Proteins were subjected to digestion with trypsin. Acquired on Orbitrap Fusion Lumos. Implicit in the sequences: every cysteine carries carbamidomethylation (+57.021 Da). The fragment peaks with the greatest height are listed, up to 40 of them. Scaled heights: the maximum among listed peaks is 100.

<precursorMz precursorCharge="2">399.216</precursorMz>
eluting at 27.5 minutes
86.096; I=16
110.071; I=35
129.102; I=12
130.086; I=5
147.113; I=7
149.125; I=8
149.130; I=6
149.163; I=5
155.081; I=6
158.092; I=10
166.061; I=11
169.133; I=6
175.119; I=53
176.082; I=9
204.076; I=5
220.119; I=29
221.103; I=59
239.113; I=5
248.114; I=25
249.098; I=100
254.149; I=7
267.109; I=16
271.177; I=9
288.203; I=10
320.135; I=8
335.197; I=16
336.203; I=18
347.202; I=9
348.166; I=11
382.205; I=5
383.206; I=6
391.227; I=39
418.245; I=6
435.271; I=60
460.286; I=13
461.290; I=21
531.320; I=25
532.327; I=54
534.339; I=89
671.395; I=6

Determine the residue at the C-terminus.
Arginine, written R.

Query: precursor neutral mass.
With 1.00728 as the proton mass, (m/z − 1.00728) × 2 = 796.417 Da.

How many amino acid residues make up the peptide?
Its length is 7 residues.

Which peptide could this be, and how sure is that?
EHALTAR (fairly high)

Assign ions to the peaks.
y1+ +R 175.119
y3+ +TA 347.202
y4+ +L 460.286
y5+ +A 531.320
b2+ +EH 267.109
y1-NH3+ 158.092
b2-H2O+ 249.098
b3-H2O+ 320.135
a2+ 239.113
immonium L/I 86.096
immonium H 110.071

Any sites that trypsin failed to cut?
No, none.

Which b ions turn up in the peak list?
b2.

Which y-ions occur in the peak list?
y1, y3, y4 and y5.